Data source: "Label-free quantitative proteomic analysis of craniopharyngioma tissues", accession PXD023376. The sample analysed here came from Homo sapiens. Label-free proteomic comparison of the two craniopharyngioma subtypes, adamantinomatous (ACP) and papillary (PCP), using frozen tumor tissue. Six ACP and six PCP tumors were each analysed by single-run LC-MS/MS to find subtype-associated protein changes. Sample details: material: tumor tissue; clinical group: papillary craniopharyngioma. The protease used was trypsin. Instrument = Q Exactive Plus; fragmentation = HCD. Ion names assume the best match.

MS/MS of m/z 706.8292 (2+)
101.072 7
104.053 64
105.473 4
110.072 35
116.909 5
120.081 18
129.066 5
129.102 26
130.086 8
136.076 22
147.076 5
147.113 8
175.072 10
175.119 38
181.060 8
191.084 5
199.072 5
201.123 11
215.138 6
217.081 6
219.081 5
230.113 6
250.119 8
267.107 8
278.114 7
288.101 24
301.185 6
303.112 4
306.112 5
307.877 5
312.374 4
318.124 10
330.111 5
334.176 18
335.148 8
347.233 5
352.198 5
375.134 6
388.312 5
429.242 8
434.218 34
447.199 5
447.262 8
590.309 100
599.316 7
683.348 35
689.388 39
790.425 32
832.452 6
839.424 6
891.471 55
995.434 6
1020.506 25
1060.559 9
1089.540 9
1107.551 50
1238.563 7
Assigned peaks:
590.31 → y5
104.05 → immonium M
891.47 → y8
1107.55 → y10
175.12 → y1
434.22 → y3
790.43 → y7
1020.51 → y9
288.10 → b3-H2O
201.12 → internal-TV
318.12 → y2-NH3
175.07 → b2
1089.54 → y10-H2O
335.15 → y2
278.11 → a3
217.08 → internal-SE
375.13 → b4-H2O
219.08 → internal-SM
147.08 → a2
199.07 → internal-SE-H2O
306.11 → b3
191.08 → internal-SM-CO
Best candidate: SSMSETTVGVVC[+57.0215]R, probability 99%
Mods: carbamidomethylation on C12 | Chemical formula: C55H97N17O22S2 | Order not fixed by the main ion series: T7-V8, G9-V10